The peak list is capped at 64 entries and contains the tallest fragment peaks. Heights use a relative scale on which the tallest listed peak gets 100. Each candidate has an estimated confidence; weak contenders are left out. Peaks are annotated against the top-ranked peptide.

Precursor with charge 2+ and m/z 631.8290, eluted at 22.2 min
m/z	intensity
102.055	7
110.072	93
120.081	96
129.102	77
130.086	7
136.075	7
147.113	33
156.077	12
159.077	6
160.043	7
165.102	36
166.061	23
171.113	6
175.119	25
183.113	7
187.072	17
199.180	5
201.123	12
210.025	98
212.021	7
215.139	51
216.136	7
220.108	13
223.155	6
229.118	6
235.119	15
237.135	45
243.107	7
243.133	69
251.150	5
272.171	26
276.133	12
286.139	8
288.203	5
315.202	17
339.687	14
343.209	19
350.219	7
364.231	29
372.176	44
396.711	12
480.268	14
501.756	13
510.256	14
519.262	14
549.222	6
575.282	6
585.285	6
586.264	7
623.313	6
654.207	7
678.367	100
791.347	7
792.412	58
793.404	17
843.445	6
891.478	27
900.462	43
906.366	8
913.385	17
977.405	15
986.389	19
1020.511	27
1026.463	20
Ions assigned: 175.119 y1, 272.171 y2, 343.209 y3, 480.268 y4, 678.367 y6, 339.687 y6 2+, 792.412 y7, 396.711 y7 2+, 891.478 y8, 1020.511 y9, 575.282 y10 2+, 243.133 b2, 372.176 b3, 585.285 b5, 501.756 y9-H2O 2+, 215.139 a2, 623.313 precursor-NH3 2+, 201.123 int(EV-CO), 229.118 int(EV), 102.055 E immonium, 110.072 H immonium
Call: LEEVNPTHAPR (99%)
Modifications: none
Calculated mass: 1261.6415 Da
Precursor mass error: +1.5 ppm
Bonds covered: 9 of 10
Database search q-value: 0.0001
Precursor neutral mass: 1261.643 Da

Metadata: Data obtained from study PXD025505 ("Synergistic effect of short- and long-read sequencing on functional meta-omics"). Recorded for this sample: organism: human gut metagenome; material: feces; clinical group: healthy; extract: protein fraction from sequential DNA/RNA/protein extraction, in-gel tryptic digest. Proteins were cut into peptides with trypsin. Instrument used: Q Exactive HF.